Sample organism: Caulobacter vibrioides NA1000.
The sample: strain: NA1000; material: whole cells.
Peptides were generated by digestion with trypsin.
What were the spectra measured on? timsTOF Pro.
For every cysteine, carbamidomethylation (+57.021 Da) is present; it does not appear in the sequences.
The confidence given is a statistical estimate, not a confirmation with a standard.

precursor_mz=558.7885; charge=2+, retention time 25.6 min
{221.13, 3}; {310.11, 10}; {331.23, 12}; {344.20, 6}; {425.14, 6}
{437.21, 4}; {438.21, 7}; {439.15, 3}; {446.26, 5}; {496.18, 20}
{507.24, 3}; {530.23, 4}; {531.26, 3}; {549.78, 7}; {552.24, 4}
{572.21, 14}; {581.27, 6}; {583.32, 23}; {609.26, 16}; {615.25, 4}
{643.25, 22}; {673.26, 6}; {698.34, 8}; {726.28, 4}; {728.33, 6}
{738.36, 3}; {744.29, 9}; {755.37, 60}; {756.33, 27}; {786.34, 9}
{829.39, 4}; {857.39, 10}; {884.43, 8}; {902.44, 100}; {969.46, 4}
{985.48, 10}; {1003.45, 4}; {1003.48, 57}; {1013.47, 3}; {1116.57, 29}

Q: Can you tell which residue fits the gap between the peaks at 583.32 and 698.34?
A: Difference 115.02, in line with aspartate (D) (residue mass 115.03).

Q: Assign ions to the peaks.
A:
902.44	y8+
755.37	y7+
1003.48	y9+
1116.57	prec+
583.32	y5+
331.23	y3+
985.48	y9-H2O+
310.11	int GDH
857.39	b8+
786.34	b7+
698.34	y6+
884.43	y8-H2O+
549.78	prec-H2O++
425.14	int GDHD
344.20	b3-H2O+
446.26	y4+
437.21	int HDAI
829.39	a8+
439.15	int DHDA

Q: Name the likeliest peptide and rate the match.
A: LTFGDHDAIK [secure, 99%]

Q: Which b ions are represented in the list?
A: b7 and b8.

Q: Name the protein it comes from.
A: Acetylornithine aminotransferase 2 (argD2, Q9A652), residues 168 to 177.